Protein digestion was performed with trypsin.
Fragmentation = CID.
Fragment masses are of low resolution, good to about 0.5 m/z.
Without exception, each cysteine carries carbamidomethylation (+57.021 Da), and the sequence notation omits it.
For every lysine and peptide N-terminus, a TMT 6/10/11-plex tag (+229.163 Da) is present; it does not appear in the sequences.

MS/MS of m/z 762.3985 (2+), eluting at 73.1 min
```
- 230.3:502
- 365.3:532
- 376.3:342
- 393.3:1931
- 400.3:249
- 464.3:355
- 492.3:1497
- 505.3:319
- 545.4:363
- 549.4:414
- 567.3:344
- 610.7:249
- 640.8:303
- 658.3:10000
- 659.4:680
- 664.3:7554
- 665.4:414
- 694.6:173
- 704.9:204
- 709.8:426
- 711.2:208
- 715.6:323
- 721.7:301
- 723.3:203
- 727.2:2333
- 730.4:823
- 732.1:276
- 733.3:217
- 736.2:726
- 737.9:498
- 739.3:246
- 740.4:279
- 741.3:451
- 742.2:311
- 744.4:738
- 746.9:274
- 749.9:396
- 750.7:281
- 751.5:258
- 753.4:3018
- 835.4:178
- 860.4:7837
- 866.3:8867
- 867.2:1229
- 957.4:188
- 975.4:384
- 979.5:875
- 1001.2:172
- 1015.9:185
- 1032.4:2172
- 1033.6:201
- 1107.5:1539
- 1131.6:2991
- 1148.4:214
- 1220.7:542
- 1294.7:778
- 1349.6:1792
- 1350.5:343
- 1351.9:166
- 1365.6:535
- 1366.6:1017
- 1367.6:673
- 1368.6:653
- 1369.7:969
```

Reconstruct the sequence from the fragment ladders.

The 2+ precursor at m/z 762.3985 corresponds to a neutral mass of 1522.782 Da.

y-ion series, C-terminus onward, starting at 19.018 (water plus a proton):
y(n) 658.3: +639.3 = residues not identified by this step
y(n) 860.4: +202.1 = a gap that fits A + M, or D + S, or T + T (order open)
y(n) 975.4: +115.0 = D
y(n) 1032.4: +57.0 = G
y(n) 1131.6: +99.2 = V
Last y ion to MH+: 392.2 = Y with the terminal +229.16

b ladder as read from the N-terminus, with a proton (1.007) as the base:
b1 393.3: +392.3 = Y with the terminal +229.16
b2 492.3: +99.0 = V
b3 549.4: +57.1 = G
b4 664.3: +114.9 = D
b6 866.3: +202.0 = a gap that fits A + M, or D + S, or T + T (order open)
b7 979.5: +113.2 = L/I
b8 1107.5: +128.0 = Q
b9 1220.7: +113.2 = L/I
b10 1349.6: +128.9 = E
What is left from the last b ion to MH+ less water: 156.2 = R

Combined: YVGD<202.0>LQLER. These steps give only the mass of each gap. Any L could be I.

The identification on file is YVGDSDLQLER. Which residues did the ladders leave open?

202.0 Da is SD, whose residues add up to 202.059.
Total: 1522.783 Da calculated, 1522.782 Da from the precursor.

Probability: 0.99
Identified fragments:
658.3 → y5
860.4 → y7
975.4 → y8
1032.4 → y9
1131.6 → y10
393.3 → b1
492.3 → b2
549.4 → b3
664.3 → b4
866.3 → b6
979.5 → b7
1107.5 → b8
1220.7 → b9
1349.6 → b10
400.3 → y3-NH3
957.4 → y8-H2O
365.3 → a1
464.3 → a2
753.4 → parent-H2O++
659.4 → y5 13C
665.4 → b4 13C
867.2 → b6 13C
1033.6 → y9 13C
1350.5 → b10 13C